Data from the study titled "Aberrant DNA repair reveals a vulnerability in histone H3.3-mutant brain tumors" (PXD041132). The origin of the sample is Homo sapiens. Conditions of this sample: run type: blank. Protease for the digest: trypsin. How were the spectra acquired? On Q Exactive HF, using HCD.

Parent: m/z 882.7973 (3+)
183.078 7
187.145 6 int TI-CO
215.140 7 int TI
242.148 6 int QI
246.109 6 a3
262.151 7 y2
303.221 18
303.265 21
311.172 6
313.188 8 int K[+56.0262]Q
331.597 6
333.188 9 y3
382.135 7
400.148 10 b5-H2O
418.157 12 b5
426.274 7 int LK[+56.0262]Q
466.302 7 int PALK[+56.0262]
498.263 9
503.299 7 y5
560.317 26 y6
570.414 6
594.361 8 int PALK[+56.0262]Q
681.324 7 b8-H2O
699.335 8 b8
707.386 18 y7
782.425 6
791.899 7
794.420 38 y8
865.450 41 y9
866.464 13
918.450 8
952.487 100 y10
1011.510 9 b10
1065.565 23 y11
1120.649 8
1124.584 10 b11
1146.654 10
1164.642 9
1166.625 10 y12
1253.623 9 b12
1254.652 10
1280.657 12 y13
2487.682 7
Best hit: SADGSPALK[+56.0262]QIEINTISASFGGLASR
Match probability: 0.90
Molecular formula: C114H188N32O40
Calculated mass: 2645.3661 Da
Precursor error: +1.5 ppm
Matched intensity: 72%
Backbone bonds with an ion: 16 of 25
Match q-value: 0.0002
From protein: Glutathione synthetase (GSS, P48637)
Location: 133-158
Residues the ladder does not order: S1-S5, P6-L8, K9-Q10, G22-L23, S25-R26